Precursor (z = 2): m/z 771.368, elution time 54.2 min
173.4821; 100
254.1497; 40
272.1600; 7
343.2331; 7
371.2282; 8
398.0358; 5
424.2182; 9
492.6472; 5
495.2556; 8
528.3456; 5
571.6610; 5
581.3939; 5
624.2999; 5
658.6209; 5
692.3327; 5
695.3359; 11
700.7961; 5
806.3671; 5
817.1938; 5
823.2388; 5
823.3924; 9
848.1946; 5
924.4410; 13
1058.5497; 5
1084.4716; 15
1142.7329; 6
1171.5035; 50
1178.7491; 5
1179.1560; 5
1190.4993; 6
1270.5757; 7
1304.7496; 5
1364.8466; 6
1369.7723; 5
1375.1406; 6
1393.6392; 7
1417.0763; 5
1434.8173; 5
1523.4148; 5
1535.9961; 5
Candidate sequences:
- ASLVSC(cam)TQAEAGGYK (prob. 99%)
Mods: carbamidomethylation on C6 | Calculated mass: 1540.7192 Da | Explained intensity: 47% | Taxon: Chlamydomonas reinhardtii | Residues the ladder does not order: A1-S2, G12-K15
Fragment matches: b3-H2O (254.1497), b3 (272.1600), a4 (343.2331), b4 (371.2282), y4 (424.2182), y5 (495.2556), y6 (624.2999), y13(2+) (692.3327), y7 (695.3359), y8-NH3 (806.3671), y8 (823.3924), y9 (924.4410), y10 (1084.4716), y11 (1171.5035), y12 (1270.5757)

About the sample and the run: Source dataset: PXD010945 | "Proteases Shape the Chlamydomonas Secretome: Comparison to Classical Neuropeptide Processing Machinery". Species sampled: Chlamydomonas reinhardtii. Experimental condition: material: soluble secretome of mating gametes; extract: SDS-PAGE gel slice, tryptic digest. Peptides were generated by digestion with trypsin. Instrument and fragmentation method: Orbitrap Fusion, HCD.